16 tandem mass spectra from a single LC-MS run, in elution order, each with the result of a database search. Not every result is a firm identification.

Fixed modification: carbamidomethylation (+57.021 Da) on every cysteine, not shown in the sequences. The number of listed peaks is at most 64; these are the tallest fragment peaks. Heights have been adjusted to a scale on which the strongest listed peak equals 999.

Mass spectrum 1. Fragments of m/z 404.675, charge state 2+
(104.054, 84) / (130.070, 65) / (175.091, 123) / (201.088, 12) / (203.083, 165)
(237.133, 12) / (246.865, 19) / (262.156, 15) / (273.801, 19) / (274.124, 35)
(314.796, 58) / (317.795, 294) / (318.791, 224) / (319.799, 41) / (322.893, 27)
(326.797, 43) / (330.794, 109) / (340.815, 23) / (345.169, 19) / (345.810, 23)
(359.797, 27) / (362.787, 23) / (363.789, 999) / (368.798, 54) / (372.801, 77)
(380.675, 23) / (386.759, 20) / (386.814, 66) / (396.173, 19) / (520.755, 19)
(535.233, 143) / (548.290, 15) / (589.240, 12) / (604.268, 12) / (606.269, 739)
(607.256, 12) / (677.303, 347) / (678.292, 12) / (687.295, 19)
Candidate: MAAECAR
Estimated probability: 0.30
Ion assignments: y5 (606.269) | y6 (677.303) | b2 (203.083) | y4 (535.233) | a2 (175.091) | imm M (104.054) | b3 (274.124) | int. AE (201.088) | y5-NH3 (589.240)

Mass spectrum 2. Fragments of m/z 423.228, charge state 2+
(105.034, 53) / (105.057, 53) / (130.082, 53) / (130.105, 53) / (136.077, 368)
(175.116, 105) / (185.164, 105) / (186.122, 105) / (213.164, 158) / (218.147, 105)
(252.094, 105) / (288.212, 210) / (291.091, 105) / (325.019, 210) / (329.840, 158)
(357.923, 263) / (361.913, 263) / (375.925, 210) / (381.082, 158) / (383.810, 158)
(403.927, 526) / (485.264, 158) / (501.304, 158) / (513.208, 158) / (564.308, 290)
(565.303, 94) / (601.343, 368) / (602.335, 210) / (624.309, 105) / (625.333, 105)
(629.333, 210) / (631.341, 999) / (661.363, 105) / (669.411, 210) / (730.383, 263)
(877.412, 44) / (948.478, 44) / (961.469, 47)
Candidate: no peptide assigned

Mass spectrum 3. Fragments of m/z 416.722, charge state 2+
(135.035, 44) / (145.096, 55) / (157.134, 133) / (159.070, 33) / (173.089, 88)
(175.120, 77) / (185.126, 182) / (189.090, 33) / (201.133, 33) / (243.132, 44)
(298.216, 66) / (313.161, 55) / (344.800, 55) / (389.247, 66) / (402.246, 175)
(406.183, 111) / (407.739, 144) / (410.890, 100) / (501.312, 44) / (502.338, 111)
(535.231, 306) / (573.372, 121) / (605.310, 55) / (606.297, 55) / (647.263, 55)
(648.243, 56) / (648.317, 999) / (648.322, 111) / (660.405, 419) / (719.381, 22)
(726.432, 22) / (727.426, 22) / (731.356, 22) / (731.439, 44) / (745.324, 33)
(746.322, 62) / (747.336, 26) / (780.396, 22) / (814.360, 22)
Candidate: ALLEACR
Estimated probability: 0.45
Ion assignments: y5 (648.317) | y4 (535.231) | b2 (185.126) | a2 (157.134) | y3 (406.183) | y1 (175.120) | b3 (298.216)

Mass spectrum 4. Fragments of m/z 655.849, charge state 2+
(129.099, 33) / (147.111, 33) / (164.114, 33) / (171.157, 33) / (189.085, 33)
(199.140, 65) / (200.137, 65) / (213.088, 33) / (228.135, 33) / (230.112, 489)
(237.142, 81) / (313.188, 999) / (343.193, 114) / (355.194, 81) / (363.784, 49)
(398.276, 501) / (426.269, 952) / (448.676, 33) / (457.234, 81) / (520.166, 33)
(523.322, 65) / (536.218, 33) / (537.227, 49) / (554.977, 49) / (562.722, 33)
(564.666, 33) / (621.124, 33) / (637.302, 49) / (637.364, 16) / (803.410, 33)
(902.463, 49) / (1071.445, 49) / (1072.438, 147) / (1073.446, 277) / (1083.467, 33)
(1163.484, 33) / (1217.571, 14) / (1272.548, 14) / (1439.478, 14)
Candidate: no reliable match

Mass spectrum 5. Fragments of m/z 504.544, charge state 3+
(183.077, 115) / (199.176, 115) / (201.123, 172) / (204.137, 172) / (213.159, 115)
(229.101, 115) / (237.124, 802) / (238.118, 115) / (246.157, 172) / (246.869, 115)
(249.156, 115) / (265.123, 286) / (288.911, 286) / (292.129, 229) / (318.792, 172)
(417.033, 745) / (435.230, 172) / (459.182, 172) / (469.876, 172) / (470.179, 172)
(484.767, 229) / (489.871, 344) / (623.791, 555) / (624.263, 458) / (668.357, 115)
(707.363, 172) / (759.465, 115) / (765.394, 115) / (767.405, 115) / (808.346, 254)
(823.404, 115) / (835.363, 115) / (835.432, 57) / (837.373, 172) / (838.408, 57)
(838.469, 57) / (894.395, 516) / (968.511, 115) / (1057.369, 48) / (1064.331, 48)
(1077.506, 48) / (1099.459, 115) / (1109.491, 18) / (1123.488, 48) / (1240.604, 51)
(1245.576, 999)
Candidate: none found

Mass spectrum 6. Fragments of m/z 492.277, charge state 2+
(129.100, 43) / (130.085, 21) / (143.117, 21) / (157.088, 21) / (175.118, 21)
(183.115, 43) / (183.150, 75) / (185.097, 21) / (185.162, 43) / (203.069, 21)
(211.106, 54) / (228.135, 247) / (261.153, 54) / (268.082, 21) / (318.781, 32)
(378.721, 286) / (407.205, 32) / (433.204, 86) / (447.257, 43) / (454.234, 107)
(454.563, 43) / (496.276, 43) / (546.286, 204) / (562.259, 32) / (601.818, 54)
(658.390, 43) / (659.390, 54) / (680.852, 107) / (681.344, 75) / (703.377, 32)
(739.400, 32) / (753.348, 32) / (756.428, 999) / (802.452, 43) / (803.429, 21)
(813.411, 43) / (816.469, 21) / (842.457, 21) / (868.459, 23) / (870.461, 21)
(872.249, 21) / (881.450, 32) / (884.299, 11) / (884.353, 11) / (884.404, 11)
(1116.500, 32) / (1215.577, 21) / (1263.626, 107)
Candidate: LNPILGDNK
Estimated probability: 0.80
Ion assignments: y7 (756.428) | y7(2+) (378.721) | b2 (228.135) | y5 (546.286) | y4 (433.204) | b2-NH3 (211.106) | y2 (261.153) | int. PILGD (496.276) | y7-NH3 (739.400) | y1-NH3 (130.085) | y8 (870.461)

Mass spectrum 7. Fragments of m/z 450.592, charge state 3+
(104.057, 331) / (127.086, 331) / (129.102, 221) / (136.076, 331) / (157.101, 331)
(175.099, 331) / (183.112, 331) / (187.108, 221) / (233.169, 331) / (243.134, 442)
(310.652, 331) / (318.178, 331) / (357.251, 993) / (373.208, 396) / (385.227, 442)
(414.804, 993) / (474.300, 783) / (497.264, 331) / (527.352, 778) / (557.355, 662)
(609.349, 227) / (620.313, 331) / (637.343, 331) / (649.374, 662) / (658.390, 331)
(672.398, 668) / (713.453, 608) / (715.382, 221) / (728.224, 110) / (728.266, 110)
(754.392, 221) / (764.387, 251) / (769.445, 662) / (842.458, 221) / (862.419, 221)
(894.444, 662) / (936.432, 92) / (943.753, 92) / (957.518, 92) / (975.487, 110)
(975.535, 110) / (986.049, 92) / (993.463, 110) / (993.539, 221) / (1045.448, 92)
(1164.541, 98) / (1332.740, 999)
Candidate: KLHEEWAVPLK
Estimated probability: 0.50
Ion assignments: y3 (357.251) | y5 (527.352) | b7 (894.444) | b5-NH3(2+) (310.652) | b8(2+) (497.264) | b5-NH3 (620.313) | b5 (637.343) | y1-H2O (129.102) | b8 (993.539) | b8-H2O (975.487)

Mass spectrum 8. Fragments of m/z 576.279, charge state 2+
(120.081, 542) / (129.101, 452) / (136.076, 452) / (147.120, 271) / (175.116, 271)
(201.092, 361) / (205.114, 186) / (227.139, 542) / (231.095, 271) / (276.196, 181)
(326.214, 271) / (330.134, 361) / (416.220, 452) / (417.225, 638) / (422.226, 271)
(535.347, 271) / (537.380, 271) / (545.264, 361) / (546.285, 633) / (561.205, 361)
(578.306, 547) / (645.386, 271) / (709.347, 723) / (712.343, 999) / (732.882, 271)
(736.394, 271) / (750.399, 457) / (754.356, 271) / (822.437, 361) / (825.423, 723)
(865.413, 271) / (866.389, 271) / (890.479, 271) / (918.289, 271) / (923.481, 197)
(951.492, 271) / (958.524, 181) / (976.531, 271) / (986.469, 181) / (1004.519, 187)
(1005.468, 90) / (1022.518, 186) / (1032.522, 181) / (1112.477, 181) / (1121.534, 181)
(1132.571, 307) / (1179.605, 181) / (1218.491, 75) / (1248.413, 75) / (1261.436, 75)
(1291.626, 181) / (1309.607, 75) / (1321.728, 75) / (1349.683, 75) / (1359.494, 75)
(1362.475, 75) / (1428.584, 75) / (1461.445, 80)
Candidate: AEEIMGQAFR
Estimated probability: 0.85
Share of listed intensity explained: 17%
Ion assignments: y6 (709.347) | y5 (578.306) | imm F (120.081) | b3 (330.134) | y7 (822.437) | y1 (175.116)

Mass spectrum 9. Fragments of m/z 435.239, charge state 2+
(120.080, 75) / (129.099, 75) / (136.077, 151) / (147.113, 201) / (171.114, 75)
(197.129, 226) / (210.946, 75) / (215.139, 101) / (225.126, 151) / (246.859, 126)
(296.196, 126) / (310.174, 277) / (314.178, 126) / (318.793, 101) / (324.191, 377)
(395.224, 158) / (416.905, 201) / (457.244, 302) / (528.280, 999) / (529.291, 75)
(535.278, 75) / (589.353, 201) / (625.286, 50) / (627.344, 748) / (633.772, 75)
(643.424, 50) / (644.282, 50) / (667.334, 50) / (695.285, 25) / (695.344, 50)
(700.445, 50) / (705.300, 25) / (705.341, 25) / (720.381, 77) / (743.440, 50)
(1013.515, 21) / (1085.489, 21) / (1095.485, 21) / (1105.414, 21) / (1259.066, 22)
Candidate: ELVAFYK
Estimated probability: 0.90
Share of listed intensity explained: 66%
Ion assignments: y4 (528.280) | y5 (627.344) | b3-H2O (324.191) | y3 (457.244) | y2 (310.174) | y1 (147.113) | b4-H2O (395.224) | imm Y (136.077) | b2-H2O (225.126) | y5(2+) (314.178) | a2 (215.139) | imm F (120.080) | int. VA (171.114)

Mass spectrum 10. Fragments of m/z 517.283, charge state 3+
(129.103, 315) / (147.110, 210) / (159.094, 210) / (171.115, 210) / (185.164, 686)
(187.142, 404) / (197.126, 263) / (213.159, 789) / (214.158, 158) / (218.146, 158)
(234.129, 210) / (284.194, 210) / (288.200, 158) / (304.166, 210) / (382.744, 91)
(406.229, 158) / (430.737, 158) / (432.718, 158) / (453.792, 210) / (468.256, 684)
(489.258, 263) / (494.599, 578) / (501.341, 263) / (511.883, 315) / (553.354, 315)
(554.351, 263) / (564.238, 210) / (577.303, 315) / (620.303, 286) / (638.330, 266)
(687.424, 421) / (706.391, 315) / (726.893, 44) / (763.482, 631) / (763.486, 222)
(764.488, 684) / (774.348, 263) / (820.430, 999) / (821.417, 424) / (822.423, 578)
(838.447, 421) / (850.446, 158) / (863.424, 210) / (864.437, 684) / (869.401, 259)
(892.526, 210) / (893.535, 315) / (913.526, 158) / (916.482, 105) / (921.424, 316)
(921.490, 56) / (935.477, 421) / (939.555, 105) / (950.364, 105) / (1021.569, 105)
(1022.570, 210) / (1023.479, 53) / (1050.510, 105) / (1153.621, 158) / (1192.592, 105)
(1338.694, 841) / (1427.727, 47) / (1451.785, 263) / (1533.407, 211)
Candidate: VLANMEEPIGHVLK
Estimated probability: 0.95
Share of listed intensity explained: 17%
Ion assignments: b2 (213.159) | a2 (185.164) | y7 (763.482) | y1-H2O (129.103) | y1 (147.110) | b3 (284.194) | y8 (892.526) | y9 (1021.569)

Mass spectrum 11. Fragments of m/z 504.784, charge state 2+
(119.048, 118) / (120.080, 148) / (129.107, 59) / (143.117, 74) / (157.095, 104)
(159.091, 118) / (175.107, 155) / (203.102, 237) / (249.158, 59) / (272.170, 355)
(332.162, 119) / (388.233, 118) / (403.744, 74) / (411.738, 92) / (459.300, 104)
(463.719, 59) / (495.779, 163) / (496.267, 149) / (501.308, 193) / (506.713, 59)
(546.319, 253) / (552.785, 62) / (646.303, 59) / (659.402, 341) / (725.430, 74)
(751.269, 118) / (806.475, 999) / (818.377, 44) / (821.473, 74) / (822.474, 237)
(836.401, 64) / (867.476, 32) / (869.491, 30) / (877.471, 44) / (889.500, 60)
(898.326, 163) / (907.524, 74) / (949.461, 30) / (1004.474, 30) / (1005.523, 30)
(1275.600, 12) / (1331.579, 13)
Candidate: TTFLSALAGK
Estimated probability: 0.60
Ion assignments: y8 (806.475) | y7 (659.402) | y6 (546.319) | b2 (203.102) | p-H2O(2+) (495.779) | a2 (175.107) | p-NH3(2+) (496.267) | imm F (120.080) | b3-H2O (332.162) | y5 (459.300) | y8(2+) (403.744) | y9 (907.524) | y9-H2O (889.500)

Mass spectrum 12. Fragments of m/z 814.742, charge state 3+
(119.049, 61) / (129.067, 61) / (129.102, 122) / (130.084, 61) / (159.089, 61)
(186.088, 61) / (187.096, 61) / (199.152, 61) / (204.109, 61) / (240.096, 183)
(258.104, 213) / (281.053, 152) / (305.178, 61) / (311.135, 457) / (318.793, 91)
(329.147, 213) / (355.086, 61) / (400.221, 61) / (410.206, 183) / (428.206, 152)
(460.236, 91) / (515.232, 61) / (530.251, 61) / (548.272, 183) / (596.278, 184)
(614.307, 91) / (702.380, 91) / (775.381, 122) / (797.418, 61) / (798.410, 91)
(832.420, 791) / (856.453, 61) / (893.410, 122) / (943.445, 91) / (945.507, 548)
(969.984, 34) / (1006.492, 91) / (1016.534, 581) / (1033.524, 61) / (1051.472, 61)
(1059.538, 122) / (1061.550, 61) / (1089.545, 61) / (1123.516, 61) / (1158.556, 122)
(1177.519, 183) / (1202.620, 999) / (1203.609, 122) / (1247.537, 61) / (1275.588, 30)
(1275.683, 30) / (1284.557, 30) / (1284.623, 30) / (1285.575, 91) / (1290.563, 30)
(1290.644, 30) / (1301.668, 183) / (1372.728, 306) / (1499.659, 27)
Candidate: no reliable match

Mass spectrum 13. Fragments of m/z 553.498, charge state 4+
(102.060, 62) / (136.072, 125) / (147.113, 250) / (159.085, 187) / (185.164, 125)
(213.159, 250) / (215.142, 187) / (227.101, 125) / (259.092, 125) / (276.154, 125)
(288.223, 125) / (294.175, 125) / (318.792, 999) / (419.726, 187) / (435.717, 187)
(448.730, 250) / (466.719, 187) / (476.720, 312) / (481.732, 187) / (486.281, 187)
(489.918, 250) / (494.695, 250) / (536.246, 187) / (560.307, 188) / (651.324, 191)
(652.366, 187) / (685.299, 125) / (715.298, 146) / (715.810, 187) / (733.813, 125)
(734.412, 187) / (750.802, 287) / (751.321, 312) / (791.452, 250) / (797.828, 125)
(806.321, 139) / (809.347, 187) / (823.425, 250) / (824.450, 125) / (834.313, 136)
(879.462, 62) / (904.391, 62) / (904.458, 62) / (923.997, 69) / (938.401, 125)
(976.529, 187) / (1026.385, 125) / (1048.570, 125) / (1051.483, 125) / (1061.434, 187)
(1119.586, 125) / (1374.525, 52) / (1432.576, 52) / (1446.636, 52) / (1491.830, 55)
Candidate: unidentified

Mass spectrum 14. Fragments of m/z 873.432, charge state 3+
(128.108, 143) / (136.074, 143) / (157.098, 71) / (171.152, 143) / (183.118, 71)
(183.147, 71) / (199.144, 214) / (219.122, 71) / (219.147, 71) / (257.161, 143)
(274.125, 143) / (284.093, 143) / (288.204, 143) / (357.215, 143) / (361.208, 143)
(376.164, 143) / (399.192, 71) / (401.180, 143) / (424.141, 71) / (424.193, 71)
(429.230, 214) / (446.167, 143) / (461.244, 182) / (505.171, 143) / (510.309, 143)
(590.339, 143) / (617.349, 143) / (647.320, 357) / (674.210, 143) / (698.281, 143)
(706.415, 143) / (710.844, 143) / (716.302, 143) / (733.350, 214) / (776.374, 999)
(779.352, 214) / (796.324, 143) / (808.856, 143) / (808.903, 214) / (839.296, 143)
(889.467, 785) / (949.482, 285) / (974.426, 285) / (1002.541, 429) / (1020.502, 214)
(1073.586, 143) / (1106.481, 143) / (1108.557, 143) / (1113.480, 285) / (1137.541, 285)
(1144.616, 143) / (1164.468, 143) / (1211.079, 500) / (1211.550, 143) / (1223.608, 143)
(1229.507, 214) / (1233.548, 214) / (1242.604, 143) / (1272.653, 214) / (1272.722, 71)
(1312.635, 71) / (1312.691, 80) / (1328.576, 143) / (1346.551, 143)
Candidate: AIELDTESDGSDIQAALLEWTGQR
Estimated probability: 0.90
Share of listed intensity explained: 31%
Ion assignments: y6 (776.374) | y7 (889.467) | y8 (1002.541) | y5 (647.320) | b9 (974.426) | y11 (1272.653) | y4 (461.244) | y9 (1073.586) | y10 (1144.616) | b13-H2O (1328.576)

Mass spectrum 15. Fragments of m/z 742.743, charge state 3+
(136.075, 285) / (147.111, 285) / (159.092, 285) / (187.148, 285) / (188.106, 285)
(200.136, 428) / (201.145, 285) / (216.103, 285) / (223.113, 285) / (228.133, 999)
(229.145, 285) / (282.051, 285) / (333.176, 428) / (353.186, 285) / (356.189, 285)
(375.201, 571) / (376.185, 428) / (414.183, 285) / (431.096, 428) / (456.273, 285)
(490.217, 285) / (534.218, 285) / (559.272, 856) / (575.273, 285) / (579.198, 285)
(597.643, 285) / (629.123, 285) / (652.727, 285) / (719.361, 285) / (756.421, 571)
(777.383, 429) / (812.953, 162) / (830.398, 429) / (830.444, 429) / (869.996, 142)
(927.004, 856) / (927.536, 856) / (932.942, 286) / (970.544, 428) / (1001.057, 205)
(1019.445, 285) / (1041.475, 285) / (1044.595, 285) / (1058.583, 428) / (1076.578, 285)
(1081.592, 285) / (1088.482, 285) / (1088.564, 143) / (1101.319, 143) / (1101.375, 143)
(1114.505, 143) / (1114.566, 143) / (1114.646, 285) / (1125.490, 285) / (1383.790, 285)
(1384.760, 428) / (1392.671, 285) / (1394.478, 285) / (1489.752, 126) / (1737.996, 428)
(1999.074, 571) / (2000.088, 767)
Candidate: NLFDLLQNIVLIRDPEDAK
Estimated probability: 0.70
Ion assignments: b2 (228.133) | y5 (559.272) | y17 13C (2000.088) | b3 (375.201) | y17 (1999.074) | y7 (830.398) | a2 (200.136) | y3 (333.176) | int. LFD (376.185) | y1 (147.111) | int. LQN (356.189)

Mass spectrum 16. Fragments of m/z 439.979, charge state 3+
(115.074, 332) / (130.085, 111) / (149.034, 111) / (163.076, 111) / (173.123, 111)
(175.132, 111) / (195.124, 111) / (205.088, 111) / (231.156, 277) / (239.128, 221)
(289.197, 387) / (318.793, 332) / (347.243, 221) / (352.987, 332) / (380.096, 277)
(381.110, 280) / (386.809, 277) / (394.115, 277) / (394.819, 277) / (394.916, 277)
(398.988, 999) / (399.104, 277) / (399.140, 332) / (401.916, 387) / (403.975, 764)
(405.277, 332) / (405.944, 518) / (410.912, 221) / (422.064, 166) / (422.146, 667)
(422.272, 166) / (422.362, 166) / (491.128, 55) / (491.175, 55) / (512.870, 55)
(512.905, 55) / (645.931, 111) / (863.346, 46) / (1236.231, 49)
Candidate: not identified

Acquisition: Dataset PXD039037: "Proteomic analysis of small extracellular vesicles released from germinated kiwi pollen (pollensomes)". The material is from Actinidia chinensis. Extracellular vesicles (pollensomes) were isolated from the medium of kiwi pollen germinated in vitro and profiled by proteomics. The aim was to characterise the vesicle proteome and its markers such as ALIX homolog. EVs pelleted by ultracentrifugation (100000 g) from germination medium, lysed in RIPA, S-trap trypsin digestion, RP-HPLC (C18 microflow) on TripleTOF 6600+, data-dependent acquisition (Top 30). Sample conditions: material: extracellular vesicles from pollen; treatment: germinated pollen; medium: germination medium (10% sucrose, boric acid, calcium nitrate). The digesting enzyme was trypsin. Spectrometer: TripleTOF 6600.